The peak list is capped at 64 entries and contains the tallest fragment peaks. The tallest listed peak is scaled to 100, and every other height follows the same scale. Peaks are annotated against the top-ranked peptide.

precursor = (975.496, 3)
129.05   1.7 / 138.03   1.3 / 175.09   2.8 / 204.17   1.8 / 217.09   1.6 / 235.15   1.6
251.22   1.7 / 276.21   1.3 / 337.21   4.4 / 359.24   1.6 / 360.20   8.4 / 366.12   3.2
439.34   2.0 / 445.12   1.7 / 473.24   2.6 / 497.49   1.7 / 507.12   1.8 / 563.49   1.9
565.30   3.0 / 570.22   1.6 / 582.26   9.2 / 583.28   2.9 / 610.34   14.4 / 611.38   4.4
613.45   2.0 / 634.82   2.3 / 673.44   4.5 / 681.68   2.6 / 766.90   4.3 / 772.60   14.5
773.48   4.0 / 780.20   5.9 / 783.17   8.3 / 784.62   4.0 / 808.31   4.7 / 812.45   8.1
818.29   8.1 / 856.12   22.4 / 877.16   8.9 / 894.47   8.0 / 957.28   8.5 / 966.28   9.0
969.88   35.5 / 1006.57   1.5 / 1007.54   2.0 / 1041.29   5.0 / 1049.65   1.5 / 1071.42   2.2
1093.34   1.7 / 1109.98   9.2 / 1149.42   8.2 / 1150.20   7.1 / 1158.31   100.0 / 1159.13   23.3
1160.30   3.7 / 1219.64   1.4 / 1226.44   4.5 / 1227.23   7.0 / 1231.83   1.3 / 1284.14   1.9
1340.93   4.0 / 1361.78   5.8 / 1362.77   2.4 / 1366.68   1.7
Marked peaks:
y1 +R: 175.09
y3 +PS: 359.24
y6 +RAS: 673.44
y6^2+: 337.21
y14^2+: 780.20
y15^2+ +G: 808.31
y16^2+ +H: 877.16
y19^2+ +LNT: 1041.29
y20^2+ +H: 1109.98
y21^2+ +P: 1158.31
y22^3+ +H: 818.29
y24^2+ +DL: 1340.93
y24^3+: 894.47
b3 +MID: 360.20
b4 +L: 473.24
b5 +H: 610.34
b12: 1366.68
a5: 582.26
y21^3+ or b14-NH3^2+: 772.60
y22-H2O^3+ or y22-NH3^3+: 812.45
y23^3+ or b23^3+: 856.12
y21-H2O^2+ or y21-NH3^2+: 1149.42
parent-H2O^3+: 969.88
b5 M+1: 611.38
Ranked matches:
- MIDLHPHLNTHGPPHTLQPDRASPSR | very high, 99%
Explained intensity: 67%
Bond coverage: 12 of 25
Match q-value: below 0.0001
Precursor neutral mass: 2923.466 Da
Order not shown by the fragments: M1-I2, L8-T10, P13-D20, R21-S23, P24-S25

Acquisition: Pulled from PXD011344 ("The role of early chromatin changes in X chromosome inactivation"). The sample was taken from Mus musculus. Sample conditions: strain: TX1072 female embryonic stem cell line or derived clone; material: embryonic stem cell nuclear extract; extract: anti-FLAG immunoprecipitation, on-bead digest. The protease here was trypsin. The instrument in this experiment was Orbitrap Fusion; ions were fragmented by HCD. Fragment masses are of low resolution, good to about 0.5 m/z.